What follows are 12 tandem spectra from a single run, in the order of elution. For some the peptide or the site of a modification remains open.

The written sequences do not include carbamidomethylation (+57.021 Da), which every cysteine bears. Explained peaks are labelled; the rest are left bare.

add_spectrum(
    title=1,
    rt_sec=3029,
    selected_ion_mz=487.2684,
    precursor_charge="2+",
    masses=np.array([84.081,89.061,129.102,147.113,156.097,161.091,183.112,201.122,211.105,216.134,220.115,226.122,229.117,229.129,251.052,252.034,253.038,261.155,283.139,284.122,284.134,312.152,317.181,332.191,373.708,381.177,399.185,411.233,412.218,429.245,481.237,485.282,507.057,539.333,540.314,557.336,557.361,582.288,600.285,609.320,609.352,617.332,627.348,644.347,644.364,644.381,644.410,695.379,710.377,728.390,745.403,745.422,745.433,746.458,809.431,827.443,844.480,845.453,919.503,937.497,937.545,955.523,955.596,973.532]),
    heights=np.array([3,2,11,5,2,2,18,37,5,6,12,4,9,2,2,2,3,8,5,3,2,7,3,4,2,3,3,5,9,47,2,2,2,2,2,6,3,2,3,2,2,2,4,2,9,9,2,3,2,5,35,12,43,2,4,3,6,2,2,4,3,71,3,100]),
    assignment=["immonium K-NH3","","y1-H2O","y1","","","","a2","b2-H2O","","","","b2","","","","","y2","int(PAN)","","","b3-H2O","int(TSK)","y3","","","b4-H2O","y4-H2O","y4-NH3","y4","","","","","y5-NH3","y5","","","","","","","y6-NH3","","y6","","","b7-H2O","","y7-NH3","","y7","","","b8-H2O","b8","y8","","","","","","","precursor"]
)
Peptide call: EVTSKPANK (confident)

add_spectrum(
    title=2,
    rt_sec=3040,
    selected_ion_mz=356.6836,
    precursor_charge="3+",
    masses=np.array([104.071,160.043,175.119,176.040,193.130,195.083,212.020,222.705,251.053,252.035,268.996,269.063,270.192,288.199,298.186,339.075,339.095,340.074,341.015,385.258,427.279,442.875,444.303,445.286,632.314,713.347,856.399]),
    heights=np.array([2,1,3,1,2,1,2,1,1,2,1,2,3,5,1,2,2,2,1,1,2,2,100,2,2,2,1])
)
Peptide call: none found

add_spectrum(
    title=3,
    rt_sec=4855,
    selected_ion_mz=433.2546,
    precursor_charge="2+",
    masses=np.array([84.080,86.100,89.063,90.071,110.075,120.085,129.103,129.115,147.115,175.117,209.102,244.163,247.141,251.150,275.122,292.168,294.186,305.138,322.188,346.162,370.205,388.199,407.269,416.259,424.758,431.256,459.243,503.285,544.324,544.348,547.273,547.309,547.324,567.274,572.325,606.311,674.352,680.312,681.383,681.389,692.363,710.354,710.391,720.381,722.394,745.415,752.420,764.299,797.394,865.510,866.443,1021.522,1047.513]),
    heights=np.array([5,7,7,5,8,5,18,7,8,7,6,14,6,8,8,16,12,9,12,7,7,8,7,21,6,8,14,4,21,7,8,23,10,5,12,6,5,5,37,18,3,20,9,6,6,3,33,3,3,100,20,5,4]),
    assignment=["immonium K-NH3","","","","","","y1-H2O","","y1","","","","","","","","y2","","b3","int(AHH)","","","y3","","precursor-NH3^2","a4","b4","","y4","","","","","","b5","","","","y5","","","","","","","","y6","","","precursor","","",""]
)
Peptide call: IAHHIFK (confident)

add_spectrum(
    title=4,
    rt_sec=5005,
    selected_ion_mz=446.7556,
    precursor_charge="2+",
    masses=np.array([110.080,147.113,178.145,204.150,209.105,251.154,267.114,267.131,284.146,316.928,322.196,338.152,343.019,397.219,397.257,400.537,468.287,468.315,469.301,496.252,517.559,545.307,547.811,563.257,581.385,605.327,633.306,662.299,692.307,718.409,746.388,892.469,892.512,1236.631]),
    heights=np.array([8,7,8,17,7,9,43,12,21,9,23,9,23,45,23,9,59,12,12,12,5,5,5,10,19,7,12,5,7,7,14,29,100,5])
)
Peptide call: unidentified

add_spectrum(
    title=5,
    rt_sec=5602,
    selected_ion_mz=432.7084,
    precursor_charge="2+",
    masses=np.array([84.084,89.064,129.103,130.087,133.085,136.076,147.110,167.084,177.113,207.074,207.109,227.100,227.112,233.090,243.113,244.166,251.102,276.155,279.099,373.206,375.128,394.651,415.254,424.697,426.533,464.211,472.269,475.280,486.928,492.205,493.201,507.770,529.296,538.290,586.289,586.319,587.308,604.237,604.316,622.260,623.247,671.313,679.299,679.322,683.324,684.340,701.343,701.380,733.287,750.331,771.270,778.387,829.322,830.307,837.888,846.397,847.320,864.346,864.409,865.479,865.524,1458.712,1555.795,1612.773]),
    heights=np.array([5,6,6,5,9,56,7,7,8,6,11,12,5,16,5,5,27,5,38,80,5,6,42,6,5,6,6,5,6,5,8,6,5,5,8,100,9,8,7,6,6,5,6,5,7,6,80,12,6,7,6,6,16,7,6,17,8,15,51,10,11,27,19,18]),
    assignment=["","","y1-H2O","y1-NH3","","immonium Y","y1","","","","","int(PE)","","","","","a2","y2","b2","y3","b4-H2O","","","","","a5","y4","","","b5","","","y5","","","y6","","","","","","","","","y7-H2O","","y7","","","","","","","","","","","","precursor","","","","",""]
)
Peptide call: YDGGVPEK (confident)

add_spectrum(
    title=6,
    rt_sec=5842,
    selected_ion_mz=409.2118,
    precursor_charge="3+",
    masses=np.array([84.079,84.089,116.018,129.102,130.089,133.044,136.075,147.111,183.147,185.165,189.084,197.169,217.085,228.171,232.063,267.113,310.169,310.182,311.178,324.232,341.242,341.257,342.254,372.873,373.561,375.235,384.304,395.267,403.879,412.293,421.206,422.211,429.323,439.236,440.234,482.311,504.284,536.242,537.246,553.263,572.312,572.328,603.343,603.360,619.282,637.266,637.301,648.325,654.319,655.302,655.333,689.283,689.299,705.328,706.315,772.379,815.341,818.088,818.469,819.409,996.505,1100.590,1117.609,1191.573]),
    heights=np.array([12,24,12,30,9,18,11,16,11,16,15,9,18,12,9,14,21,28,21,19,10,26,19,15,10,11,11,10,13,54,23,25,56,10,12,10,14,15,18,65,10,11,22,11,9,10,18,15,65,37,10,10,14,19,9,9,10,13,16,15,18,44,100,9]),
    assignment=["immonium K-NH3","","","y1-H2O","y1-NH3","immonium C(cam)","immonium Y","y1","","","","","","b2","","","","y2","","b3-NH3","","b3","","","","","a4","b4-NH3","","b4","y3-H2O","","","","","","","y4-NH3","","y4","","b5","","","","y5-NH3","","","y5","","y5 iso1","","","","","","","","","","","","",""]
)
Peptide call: KVLACTNEYK (confident)

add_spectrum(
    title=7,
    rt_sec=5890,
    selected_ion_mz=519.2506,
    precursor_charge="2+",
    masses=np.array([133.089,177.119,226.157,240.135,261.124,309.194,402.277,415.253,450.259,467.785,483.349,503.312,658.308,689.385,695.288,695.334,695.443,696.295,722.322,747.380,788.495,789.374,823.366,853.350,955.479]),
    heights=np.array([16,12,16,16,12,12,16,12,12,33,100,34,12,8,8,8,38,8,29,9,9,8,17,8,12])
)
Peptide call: unidentified

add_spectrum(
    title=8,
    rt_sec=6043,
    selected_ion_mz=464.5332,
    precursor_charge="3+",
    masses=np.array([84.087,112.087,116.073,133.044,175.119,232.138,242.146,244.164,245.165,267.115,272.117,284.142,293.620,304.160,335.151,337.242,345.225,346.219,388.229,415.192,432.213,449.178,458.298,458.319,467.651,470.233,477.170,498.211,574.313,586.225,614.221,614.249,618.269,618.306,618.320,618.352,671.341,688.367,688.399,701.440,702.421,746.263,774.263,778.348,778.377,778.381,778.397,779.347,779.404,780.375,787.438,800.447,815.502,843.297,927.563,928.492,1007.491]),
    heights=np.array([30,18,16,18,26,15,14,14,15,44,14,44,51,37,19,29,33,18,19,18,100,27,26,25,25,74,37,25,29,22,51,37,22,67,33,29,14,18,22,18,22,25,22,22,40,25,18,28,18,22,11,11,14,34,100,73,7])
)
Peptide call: unidentified

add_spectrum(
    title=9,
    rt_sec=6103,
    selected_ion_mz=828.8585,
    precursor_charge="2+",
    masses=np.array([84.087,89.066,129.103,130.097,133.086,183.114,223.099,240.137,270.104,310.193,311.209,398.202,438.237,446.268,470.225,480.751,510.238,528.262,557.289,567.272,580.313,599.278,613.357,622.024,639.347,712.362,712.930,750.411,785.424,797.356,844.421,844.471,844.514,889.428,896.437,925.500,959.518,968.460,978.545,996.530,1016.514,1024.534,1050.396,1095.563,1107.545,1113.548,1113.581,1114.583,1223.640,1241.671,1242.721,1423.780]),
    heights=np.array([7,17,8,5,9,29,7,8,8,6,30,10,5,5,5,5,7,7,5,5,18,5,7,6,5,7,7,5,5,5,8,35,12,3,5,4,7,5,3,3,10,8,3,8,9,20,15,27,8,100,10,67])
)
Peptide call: not identified

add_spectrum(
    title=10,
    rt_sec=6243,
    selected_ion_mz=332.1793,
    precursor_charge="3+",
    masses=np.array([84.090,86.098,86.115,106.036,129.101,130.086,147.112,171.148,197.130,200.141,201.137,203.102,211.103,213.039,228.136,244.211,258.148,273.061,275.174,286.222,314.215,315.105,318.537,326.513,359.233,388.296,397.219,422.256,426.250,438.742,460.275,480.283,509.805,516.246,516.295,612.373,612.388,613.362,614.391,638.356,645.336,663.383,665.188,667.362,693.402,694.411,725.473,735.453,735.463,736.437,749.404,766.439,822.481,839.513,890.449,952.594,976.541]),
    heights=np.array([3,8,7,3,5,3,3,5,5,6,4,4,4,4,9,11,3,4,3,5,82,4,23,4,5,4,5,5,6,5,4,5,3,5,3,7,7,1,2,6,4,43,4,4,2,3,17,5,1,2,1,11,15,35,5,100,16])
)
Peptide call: none found

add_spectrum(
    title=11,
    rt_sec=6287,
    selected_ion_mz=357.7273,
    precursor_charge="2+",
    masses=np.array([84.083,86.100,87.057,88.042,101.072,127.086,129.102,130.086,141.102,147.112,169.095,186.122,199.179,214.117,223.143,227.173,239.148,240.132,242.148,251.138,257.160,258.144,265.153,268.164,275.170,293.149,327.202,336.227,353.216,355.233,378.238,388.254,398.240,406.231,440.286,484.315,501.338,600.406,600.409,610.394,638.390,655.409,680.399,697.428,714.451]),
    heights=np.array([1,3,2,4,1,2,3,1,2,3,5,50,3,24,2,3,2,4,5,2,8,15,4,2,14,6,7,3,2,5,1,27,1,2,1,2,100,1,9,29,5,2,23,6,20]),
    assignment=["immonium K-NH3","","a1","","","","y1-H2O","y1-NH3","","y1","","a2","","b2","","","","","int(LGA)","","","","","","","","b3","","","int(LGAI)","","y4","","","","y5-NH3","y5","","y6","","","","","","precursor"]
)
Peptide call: NVLGAIK (leaning)

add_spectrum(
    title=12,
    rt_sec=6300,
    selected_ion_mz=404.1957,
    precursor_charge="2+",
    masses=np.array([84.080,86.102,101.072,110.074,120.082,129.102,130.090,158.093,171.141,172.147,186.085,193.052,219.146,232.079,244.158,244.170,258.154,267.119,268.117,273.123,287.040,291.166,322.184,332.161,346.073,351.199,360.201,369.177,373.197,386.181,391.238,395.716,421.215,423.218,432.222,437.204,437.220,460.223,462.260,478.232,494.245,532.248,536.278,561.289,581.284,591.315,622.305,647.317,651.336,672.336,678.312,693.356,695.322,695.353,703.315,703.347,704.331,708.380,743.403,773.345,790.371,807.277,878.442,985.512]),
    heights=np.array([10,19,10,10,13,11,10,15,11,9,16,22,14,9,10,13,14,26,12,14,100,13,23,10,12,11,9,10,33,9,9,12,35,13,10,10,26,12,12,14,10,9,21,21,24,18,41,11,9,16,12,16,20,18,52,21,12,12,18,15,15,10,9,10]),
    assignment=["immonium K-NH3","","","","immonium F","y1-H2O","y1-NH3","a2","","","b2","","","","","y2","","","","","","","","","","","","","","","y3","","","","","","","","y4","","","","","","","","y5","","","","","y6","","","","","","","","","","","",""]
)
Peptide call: NACAFPK (fairly confident)

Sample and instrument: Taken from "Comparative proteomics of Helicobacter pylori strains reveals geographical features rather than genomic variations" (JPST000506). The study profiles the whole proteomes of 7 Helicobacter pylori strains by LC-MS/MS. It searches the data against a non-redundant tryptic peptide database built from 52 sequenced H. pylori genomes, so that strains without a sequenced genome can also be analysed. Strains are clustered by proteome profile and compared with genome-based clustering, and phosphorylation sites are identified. Conditions of this sample: organism: Helicobacter pylori. The digest was prepared with trypsin.